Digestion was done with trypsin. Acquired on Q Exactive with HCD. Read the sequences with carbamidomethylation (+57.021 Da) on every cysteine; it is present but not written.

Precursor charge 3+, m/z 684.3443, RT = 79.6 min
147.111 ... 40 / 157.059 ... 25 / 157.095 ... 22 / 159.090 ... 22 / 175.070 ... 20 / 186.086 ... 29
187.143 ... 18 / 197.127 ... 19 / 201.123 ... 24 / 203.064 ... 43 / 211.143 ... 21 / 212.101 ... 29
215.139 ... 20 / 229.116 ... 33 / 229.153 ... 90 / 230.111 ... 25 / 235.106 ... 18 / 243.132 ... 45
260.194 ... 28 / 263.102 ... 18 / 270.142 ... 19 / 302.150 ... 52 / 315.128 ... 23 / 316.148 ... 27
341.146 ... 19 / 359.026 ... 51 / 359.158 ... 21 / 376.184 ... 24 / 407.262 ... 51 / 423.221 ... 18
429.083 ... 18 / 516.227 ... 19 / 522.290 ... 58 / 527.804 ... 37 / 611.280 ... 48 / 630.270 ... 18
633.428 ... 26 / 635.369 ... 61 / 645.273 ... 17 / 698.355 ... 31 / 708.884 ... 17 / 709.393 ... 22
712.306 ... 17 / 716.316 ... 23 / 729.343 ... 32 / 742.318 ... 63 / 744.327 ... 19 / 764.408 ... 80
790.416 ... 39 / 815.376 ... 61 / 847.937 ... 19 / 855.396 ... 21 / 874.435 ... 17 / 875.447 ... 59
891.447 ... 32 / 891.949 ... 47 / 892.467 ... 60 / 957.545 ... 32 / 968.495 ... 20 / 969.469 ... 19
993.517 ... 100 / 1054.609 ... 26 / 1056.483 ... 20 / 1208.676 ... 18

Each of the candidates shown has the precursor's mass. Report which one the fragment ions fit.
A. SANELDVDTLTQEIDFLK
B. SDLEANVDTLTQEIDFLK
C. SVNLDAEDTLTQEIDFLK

SDLEANVDTLTQEIDFLK, candidate B. b and y ions with a match: 10 for A, 13 for B and 9 for C.

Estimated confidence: firm, 99%
Labelled peaks: y1 147.111; a2 175.070; b2 203.064; y2 260.194; EAN internal 315.128; b3 316.148; IDF internal 376.184; y3 407.262; b5 516.227; y4 522.290; b6 630.270; y5 635.369; b7-NH3 712.306; b7 729.343; y6 764.408; y7-NH3 875.447; y7 892.467; y8 993.517